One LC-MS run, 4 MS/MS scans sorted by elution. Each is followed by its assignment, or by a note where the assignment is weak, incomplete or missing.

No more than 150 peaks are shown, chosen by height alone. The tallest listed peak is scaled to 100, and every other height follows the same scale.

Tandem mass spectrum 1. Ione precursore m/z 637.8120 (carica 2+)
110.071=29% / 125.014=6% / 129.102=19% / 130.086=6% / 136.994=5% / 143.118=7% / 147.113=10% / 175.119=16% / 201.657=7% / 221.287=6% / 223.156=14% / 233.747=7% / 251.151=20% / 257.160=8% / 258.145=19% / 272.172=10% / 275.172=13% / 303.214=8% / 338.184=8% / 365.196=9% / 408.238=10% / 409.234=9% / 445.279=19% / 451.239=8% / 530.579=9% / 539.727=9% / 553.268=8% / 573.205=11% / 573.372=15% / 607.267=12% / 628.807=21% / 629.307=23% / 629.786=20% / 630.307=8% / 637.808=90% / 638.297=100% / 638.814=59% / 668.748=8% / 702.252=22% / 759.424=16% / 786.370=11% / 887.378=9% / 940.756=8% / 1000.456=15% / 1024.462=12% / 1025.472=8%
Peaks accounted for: 147.113 y1+, 275.172 y2+, 445.279 y4+, 573.372 y5+, 1024.462 y9+, 251.151 b2+, 365.196 b3+, 573.205 b5+, 702.252 b6+, 887.378 b8+, 1000.456 b9+, 129.102 y1-H2O+, 130.086 y1-NH3+, 257.160 y2-H2O+, 258.145 y2-NH3+, 223.156 a2+, 628.807 prec-H2O++, 629.307 prec-NH3++, 110.071 H immonium, 1025.472 y9+ M+1
Rank 1: HLNC(triox)GEKGIQK 0.90

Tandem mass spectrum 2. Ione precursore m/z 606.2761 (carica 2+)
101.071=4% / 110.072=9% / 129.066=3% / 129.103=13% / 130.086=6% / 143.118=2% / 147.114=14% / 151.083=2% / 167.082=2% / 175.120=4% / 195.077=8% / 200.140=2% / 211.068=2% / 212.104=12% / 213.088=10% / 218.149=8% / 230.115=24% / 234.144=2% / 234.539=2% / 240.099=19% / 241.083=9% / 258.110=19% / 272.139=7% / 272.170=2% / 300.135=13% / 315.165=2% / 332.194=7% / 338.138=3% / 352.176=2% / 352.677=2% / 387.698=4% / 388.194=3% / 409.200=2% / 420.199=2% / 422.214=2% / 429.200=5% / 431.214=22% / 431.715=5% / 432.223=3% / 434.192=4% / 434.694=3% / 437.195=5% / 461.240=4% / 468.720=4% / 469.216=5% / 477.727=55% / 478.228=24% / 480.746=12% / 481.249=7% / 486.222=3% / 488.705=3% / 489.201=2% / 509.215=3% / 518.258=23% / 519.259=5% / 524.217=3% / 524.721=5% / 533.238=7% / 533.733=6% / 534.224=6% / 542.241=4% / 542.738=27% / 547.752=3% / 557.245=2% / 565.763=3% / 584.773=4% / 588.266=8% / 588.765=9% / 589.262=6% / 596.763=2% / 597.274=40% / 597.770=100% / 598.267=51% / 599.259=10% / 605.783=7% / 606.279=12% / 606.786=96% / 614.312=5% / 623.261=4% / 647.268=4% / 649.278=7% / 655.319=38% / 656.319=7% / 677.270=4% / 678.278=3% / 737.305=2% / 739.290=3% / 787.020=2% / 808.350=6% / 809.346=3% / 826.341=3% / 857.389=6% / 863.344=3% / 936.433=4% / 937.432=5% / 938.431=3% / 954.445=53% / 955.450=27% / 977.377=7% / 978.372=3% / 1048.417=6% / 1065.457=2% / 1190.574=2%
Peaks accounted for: 147.114 y1+, 218.149 y2+, 332.194 y3+, 461.240 y4+, 518.258 y5+, 655.319 y6+, 857.389 y7+, 429.200 y7++, 954.445 y8+, 477.727 y8++, 542.241 y9++, 258.110 b2+, 557.245 b4+, 1065.457 b9+, 129.103 y1-H2O+, 130.086 y1-NH3+, 200.140 y2-H2O+, 315.165 y3-NH3+, 420.199 y7-H2O++, 936.433 y8-H2O+, 937.432 y8-NH3+, 468.720 y8-H2O++, 469.216 y8-NH3++, 533.238 y9-H2O++, 533.733 y9-NH3++, 240.099 b2-H2O+, 241.083 b2-NH3+, 338.138 b3-NH3+, 677.270 b5-NH3+, 863.344 b7-NH3+, 977.377 b8-NH3+, 488.705 b8-H2O++, 1048.417 b9-NH3+, 524.217 b9-H2O++, 524.721 b9-NH3++, 101.071 a1+, 230.115 a2+, 597.274 prec-H2O++, 597.770 prec-NH3++, 606.279 prec++, 272.139 internal PW(ox)-CO, 300.135 internal PW(ox), 437.195 internal PW(ox)H, 623.261 internal PW(ox)HGE, 737.305 internal PW(ox)HGEN, 110.072 H immonium, 478.228 y8++ M+1, 519.259 y5+ M+1, 598.267 prec-NH3++ M+1, 656.319 y6+ M+1, 678.278 b5-NH3+ M+1, 938.431 y8-NH3+ M+1, 955.450 y8+ M+1, 978.372 b8-NH3+ M+1
Rank 1: QEPW(ox)HGENAK 0.75; alternatively anything else 0.25

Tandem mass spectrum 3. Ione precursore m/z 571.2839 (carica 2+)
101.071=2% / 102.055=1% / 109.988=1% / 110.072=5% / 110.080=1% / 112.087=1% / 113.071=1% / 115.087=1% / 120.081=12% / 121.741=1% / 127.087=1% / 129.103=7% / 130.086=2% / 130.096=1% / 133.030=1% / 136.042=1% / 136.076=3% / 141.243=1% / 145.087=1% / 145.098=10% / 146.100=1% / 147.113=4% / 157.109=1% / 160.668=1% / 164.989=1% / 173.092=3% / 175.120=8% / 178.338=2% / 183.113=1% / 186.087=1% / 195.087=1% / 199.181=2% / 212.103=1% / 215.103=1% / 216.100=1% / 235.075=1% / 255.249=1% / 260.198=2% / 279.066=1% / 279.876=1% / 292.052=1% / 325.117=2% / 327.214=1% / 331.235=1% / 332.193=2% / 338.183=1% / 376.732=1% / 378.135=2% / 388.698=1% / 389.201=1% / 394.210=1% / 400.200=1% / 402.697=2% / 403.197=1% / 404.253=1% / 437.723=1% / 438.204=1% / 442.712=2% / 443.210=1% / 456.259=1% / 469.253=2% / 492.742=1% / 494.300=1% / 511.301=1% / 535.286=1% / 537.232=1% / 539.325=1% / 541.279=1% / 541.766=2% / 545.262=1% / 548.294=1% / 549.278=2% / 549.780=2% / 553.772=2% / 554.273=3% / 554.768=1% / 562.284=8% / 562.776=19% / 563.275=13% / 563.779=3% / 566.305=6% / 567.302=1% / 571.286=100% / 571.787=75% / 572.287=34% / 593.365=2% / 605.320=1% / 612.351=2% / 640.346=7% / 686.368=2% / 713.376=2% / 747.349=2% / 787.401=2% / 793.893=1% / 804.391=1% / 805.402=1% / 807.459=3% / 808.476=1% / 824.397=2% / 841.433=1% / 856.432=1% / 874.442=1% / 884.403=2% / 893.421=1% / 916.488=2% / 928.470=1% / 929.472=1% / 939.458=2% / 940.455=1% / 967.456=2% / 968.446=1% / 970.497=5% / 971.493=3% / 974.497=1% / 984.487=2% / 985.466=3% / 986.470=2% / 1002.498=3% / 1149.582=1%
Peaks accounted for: 175.120 y1+, 338.183 y2+, 562.284 y4+, 747.349 y6+, 884.403 y7+, 442.712 y7++, 985.466 y8+, 804.391 b7+, 402.697 b7++, 967.456 b8+, 157.109 y1-H2O+, 968.446 y8-NH3+, 939.458 a8+, 562.776 prec-NH3++, 571.286 prec++, 101.071 Q immonium, 110.072 H immonium, 112.087 R-NH3 immonium, 136.076 Y immonium, 403.197 b7++ M+1, 443.210 y7++ M+1, 563.275 prec-NH3++ M+1, 563.779 prec-NH3++ M+2, 571.787 prec++ M+1, 572.287 prec++ M+2, 940.455 a8+ M+1, 986.470 y8+ M+1
Rank 1: RTHGQSHYR 0.98

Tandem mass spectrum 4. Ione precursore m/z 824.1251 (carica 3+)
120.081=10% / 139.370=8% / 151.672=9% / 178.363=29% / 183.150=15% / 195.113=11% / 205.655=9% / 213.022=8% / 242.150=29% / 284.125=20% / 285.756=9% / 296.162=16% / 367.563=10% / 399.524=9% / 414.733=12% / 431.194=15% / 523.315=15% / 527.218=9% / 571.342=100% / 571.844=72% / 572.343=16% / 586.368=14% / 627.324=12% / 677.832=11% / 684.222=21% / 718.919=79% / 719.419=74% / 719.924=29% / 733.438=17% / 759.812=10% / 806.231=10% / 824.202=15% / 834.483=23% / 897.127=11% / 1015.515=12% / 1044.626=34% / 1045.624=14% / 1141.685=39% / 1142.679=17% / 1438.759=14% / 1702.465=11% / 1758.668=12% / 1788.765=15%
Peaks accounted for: 586.368 y5+, 733.438 y6+, 834.483 y7+, 1044.626 y9+, 1141.685 y10+, 571.342 y10++, 718.919 y13++, 242.150 b2+, 195.113 internal PP, 284.125 internal PGE, 296.162 internal TPP, 431.194 internal FPGE, 572.343 internal PITFL, 120.081 F immonium, 571.844 y10++ M+1, 719.419 y13++ M+1, 719.924 y13++ M+2, 1045.624 y9+ M+1, 1142.679 y10+ M+1
Rank 1: IQFPGEFLTPPTPPITFLANIR picked at isotope +1 0.90

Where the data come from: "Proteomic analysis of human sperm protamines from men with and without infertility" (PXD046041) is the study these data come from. Material from Homo sapiens was analysed. The study assesses protamine isoforms and post-translational modifications in human sperm to find how they differ in infertile men with reduced sperm motility or low sperm count. Sperm from fertile normozoospermic men, infertile asthenozoospermic men and infertile oligoasthenoteratozoospermic men were analysed by top-down and bottom-up LC-MS. These bottom-up runs digest gel-isolated protamine bands with trypsin, chymotrypsin or elastase. Sample conditions: material: sperm; extract: acid-extracted protamines, gel bands of protamine 1 and 2. The proteins had been digested by trypsin. Spectra were acquired on Orbitrap Fusion Lumos.